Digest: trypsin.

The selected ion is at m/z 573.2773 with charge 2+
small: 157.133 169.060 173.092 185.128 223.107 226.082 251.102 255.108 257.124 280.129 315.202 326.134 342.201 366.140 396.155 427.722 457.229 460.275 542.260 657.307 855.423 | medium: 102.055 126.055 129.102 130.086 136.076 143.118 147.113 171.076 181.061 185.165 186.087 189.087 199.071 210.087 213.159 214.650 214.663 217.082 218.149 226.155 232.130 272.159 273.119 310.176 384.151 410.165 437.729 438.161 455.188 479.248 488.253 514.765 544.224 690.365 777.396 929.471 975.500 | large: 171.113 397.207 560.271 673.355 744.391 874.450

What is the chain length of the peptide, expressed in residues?
Length: 10 residues.

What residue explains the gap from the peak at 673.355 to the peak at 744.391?
Gap 71.036: alanine (A), residue mass 71.037.

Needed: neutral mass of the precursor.
With 1.00728 as the proton mass, (m/z − 1.00728) × 2 = 1144.540 Da.

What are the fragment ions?
a(1)+ = 102.06, y(1)-H2O+ = 129.10, y(1)-NH3+ = 130.09, Y immonium = 136.08, y(1)+ = 147.11, int. AI-CO = 157.13, int. AI = 185.13, int. GQ = 186.09, a(2)+ = 189.09, b(2)-H2O+ = 199.07, b(2)+ = 217.08, int. YS-CO = 223.11, int. YS = 251.10, int. SGQ-H2O = 255.11, int. GQA = 257.12, int. SGQ = 273.12, y(2)+ = 310.18, b(4)-H2O+ = 384.15, y(3)+ = 397.21, y(7)-H2O++ = 427.72, b(5)-H2O+ = 455.19, y(4)-H2O+ = 542.26, y(4)+ = 560.27, y(5)+ = 673.36, y(6)+ = 744.39, y(7)-NH3+ = 855.42, y(8)+ = 929.47

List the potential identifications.
ESGQAIYSYK
Reliability: 99%
Not ruled out: none close

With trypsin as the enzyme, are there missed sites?
It has none.

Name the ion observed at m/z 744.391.
The identity of the m/z 744.391 peak is y(6)+: the last 6 residues (AIYSYK), charge 1+.